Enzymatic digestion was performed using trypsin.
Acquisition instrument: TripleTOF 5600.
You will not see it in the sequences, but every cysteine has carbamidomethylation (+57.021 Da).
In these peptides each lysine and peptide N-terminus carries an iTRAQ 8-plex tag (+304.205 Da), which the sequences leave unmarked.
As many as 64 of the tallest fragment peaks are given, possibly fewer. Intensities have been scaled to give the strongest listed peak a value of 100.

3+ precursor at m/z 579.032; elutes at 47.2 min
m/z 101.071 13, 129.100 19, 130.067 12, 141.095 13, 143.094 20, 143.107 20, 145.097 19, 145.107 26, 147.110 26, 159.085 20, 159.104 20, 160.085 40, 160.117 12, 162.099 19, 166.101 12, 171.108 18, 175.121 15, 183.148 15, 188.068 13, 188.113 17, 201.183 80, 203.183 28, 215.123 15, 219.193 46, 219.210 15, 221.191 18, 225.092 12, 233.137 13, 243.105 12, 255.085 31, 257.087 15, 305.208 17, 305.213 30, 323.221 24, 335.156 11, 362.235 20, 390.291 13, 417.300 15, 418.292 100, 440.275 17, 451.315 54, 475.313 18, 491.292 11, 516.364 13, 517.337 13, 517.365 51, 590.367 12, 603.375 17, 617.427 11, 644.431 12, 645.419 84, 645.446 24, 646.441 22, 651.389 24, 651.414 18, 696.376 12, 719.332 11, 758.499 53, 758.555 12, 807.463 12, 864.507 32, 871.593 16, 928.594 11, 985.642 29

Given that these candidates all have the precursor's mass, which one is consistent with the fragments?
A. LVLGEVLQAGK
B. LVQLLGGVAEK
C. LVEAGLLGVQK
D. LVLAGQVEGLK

B, sequence LVQLLGGVAEK.

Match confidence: 99%
Explained peaks: 451.315 [y1]; 651.389 [y3]; 864.507 [y6]; 418.292 [b1]; 517.365 [b2]; 645.419 [b3]; 758.499 [b4]; 871.593 [b5]; 928.594 [b6]; 985.642 [b7]; 617.427 [a3]; 101.071 [imm Q]; 305.213 [tag ion]